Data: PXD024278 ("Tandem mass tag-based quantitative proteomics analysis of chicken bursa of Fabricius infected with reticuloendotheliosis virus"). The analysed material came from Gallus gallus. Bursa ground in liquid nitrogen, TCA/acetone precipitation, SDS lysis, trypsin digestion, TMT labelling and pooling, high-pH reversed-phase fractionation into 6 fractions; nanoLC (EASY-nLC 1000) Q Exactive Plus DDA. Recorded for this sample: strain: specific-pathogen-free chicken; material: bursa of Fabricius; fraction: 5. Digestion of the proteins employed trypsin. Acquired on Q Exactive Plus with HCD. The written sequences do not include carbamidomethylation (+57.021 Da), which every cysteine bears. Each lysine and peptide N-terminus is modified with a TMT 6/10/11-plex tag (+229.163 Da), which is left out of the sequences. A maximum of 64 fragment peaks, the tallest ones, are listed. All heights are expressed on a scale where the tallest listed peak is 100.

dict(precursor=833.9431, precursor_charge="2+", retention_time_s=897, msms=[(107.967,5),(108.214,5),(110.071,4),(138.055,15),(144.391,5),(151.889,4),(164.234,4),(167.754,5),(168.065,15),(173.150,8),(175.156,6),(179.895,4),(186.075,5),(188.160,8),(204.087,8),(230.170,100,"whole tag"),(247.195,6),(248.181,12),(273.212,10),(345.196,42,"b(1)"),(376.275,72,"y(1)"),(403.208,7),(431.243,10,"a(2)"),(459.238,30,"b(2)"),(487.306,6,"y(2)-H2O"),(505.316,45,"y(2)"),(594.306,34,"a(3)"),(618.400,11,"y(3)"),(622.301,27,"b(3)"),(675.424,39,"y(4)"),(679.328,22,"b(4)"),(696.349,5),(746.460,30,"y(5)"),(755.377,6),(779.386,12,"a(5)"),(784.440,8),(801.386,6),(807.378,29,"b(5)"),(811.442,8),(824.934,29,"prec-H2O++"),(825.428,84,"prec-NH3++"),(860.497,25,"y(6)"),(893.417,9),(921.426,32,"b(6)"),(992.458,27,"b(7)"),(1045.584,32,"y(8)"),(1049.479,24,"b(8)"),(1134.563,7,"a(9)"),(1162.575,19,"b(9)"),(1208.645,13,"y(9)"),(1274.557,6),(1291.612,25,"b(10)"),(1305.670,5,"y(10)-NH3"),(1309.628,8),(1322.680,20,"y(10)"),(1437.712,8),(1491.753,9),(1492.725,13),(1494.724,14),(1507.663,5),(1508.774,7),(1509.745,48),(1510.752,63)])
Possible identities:
#1 DNYGQNAGIEK: 99%
Modified residues: only the fixed ones | Elemental formula: C66[13C]8H117N17[15N]2O24 | Monoisotopic mass: 1665.8728 Da | Mass error: -0.7 ppm | Intensity explained: 70% | Bonds covered: 10 of 10 | From protein: Alpha-2-macroglobulin-like protein 1 (A2ML2, A0A8V0ZS34) | Location: 430-440 | Taxon: Gallus gallus | Measured neutral mass: 1665.872 Da